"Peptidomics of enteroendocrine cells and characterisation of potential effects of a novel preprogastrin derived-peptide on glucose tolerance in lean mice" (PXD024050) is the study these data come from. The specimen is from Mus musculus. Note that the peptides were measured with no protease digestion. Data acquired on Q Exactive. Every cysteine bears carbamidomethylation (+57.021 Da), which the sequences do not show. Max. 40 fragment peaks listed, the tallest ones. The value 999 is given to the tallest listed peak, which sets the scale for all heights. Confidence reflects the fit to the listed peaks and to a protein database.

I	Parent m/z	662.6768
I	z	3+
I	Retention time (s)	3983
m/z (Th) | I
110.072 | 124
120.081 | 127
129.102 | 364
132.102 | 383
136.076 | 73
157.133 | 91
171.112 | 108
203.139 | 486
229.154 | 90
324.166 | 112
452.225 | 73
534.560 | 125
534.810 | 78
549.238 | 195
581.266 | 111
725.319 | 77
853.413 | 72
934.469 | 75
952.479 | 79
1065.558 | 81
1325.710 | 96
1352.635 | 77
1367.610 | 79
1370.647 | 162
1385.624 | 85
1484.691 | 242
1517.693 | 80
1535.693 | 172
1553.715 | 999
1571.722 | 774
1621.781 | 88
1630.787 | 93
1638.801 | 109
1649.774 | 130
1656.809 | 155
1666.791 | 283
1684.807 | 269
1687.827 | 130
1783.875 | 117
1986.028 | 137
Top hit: SVHQEGSKVSTTENSLVAL
Reliability: 0.99
Modified residues: none
Calculated monoisotopic mass: 1985.0065 Da
Precursor error: +1.0 ppm
Explained intensity: 66%
Cleavages seen: 12 of 18
Source protein: LIM domain and actin-binding protein 1 (Lima1, Q9ERG0)
Taxon: Mus musculus
Ion assignments: H immonium 110.07; y1 132.10; VA internal 171.11; y2 203.14; b3 324.17; b4 452.23; b5 581.27; b7 725.32; b8 853.41; b9-H2O 934.47; b9 952.48; b13-H2O 1352.64; b13 1370.65; b14 1484.69; b15-H2O 1553.72; b15 1571.72; a16 1656.81; b16-H2O 1666.79; b16 1684.81; b17 1783.88